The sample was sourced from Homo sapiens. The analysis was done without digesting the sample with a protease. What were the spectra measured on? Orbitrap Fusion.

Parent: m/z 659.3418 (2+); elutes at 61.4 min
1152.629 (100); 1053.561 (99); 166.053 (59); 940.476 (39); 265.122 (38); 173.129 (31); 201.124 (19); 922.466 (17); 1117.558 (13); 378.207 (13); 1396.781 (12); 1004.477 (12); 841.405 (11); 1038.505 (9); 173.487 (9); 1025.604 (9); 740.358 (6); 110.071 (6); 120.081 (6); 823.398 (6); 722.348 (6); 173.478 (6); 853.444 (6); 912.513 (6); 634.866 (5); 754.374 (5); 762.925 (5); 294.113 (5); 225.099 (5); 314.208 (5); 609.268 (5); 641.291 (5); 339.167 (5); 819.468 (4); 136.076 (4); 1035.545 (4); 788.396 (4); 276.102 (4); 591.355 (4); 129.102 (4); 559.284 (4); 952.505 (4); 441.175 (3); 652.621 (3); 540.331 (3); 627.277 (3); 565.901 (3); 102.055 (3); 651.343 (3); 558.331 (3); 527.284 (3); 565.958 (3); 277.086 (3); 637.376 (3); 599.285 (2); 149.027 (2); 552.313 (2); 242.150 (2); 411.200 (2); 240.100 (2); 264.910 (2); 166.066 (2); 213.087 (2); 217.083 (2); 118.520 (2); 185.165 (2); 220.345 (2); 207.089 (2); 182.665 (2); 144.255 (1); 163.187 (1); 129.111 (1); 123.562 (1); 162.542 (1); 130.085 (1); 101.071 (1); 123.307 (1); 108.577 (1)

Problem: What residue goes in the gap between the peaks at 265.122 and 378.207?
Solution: With a residue mass of 113.084, leucine or isoleucine (L/I) matches the gap of 113.085.

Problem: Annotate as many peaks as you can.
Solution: 166.05 = y1+ +M[Oxidation], 265.12 = y2+ +V, 378.21 = y3+ +I, 788.40 = y7+, 1004.48 = y9+ +SE, 1117.56 = y10+ +L, 559.28 = y10++, 201.12 = b2+ +SI, 314.21 = b3+ +L, 754.37 = b7+, 841.41 = b8+ +S, 940.48 = b9+ +V, 1053.56 = b10+ +I, 527.28 = b10++, 1152.63 = b11+ +V, 853.44 = y8-CH4SO+, 823.40 = b8-H2O+, 922.47 = b9-H2O+, 1035.55 = b10-H2O+, 173.13 = a2+, 207.09 = int SH-H2O, 217.08 = int SE, 225.10 = int SH, 411.20 = int SHSV, 441.18 = int SESH, 102.06 = imm(E), 110.07 = imm(H)

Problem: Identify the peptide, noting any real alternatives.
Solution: SILSESHSVIVM[Oxidation] - 0.90; else SILSEHSSVIVM[Oxidation] - 0.05
The peaks leave doubt about the order of one residue pair.